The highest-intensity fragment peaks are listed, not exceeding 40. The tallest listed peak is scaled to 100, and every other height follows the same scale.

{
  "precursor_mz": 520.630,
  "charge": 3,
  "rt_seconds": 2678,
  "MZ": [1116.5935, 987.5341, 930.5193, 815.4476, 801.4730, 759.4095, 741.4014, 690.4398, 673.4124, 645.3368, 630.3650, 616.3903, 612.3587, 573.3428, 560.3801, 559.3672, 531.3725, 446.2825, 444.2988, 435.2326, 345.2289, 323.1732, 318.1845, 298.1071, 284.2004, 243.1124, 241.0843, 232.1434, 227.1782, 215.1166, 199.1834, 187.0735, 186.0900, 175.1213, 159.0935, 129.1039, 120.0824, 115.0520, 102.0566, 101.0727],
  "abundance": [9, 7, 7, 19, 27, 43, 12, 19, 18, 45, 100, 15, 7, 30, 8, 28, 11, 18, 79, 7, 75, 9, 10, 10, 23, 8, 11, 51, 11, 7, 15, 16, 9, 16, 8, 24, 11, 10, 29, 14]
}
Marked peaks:
ion	m/z
y6	630.3650
y4	444.2988
y3	345.2289
y2	232.1434
y7	759.4095
y5	573.3428
immonium E	102.0566
b5	559.3672
b8	801.4730
b4	446.2825
b7	673.4124
int. EG	187.0735
y1	175.1213
b6	616.3903
immonium Q	101.0727
y7-H2O	741.4014
immonium F	120.0824
a5	531.3725
int. GG	115.0520
int. LGF	318.1845
int. GQ	186.0900
b11	1116.5935
int. GGQ	243.1124
y2-NH3	215.1166
y8-H2O++	435.2326
y6-H2O	612.3587
b10	987.5341
b9	930.5193
Matches: {"KLGFIGGQEGEVIGR": "99%"}
Molecular formula: C69H114N20O21; Calculated monoisotopic mass: 1558.8467 Da; Intensity explained: 77%; Source protein: BMP family protein (RAK27_06530, A0AAW9JUP6); Protein positions: 169-183; Species: Carnobacterium maltaromaticum; Order taken from the database: K1-F4

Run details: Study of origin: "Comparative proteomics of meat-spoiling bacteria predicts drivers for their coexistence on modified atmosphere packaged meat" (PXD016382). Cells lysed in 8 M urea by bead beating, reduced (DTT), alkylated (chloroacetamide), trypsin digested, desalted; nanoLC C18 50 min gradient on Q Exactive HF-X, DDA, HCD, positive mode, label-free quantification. Conditions of this sample: material: bacterial cells; medium: meat simulation medium; time: exponential growth phase. Digest: trypsin. The instrument in this experiment was Q Exactive HF-X; ions were fragmented by HCD.